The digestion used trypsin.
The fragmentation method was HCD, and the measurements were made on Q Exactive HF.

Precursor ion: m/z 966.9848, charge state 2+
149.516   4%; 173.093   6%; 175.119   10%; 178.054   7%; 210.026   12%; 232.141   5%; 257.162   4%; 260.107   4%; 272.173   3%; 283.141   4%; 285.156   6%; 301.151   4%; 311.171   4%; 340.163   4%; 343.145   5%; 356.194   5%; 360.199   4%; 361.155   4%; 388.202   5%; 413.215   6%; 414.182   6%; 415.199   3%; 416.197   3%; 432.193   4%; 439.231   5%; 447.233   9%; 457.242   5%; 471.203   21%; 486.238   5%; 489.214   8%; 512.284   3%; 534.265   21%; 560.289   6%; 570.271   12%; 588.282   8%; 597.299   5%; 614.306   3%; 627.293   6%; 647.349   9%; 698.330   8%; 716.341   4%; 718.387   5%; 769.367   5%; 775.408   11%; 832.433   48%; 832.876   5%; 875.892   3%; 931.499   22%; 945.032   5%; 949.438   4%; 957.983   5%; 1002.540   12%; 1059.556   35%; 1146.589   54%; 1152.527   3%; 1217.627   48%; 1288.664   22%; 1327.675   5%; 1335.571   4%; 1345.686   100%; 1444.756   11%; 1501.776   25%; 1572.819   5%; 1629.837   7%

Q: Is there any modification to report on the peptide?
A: No modification to report.

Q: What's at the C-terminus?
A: Residue: arginine (R).

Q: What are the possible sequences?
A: TAMGAGVGAASGAVGGAISGSAGR
Match confidence: almost certain

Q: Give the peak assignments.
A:
- 175.12: y1
- 232.14: y2
- 447.23: y5
- 534.27: y6
- 647.35: y7
- 718.39: y8
- 775.41: y9
- 832.43: y10
- 931.50: y11
- 1002.54: y12
- 1059.56: y13
- 1146.59: y14
- 1217.63: y15
- 1288.66: y16
- 1345.69: y17
- 1444.76: y18
- 1501.78: y19
- 1572.82: y20
- 1629.84: y21
- 173.09: b2
- 361.16: b4
- 432.19: b5
- 489.21: b6
- 588.28: b7
- 716.34: b9
- 1327.68: y17-H2O
- 343.15: b4-H2O
- 414.18: b5-H2O
- 471.20: b6-H2O
- 570.27: b7-H2O
- 627.29: b8-H2O
- 698.33: b9-H2O
- 769.37: b10-H2O
- 560.29: a7
- 957.98: parent-H2O^2
- 260.11: internal AMG
- 285.16: internal GAGV